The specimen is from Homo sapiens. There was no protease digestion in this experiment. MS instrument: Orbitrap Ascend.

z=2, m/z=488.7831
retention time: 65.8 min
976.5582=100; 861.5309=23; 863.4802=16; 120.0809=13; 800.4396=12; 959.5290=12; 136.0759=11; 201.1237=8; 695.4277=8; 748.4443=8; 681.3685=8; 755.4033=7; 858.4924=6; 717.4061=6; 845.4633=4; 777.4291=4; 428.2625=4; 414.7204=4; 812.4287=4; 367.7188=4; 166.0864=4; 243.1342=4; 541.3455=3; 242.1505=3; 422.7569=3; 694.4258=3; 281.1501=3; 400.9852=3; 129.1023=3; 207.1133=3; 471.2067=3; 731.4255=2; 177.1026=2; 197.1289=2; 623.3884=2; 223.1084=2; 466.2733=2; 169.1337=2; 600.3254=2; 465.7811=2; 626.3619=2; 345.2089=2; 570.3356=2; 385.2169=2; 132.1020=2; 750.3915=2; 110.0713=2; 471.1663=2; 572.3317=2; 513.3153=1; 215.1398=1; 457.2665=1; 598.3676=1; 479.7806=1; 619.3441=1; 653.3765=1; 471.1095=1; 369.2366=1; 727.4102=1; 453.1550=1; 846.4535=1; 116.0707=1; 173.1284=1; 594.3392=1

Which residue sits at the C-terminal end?
Leucine or isoleucine, L/I.

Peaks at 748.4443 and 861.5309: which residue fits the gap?
The distance between the peaks is 113.0866, which fits the residue mass of leucine or isoleucine (L/I), 113.0841.

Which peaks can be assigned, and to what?
120.0809 immonium F
132.1020 y1
201.1237 a2
242.1505 y2-H2O
243.1342 y2-NH3
385.2169 b3
414.7204 b7-NH3^2+
422.7569 y7-NH3^2+
479.7806 parent-H2O^2+
513.3153 b4
570.3356 b5
717.4061 b6
731.4255 y6-NH3
748.4443 y6
845.4633 b7
861.5309 y7
976.5582 parent

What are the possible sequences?
DIRKGFQL, probability 99%
Further peaks fit a co-eluting peptide: AELRGVEGF, charge 2, m/z 489.26; its peaks: y1 166.0864, y2 223.1084, b6 626.3619, b7 755.4033, y7 777.4291, b8 812.4287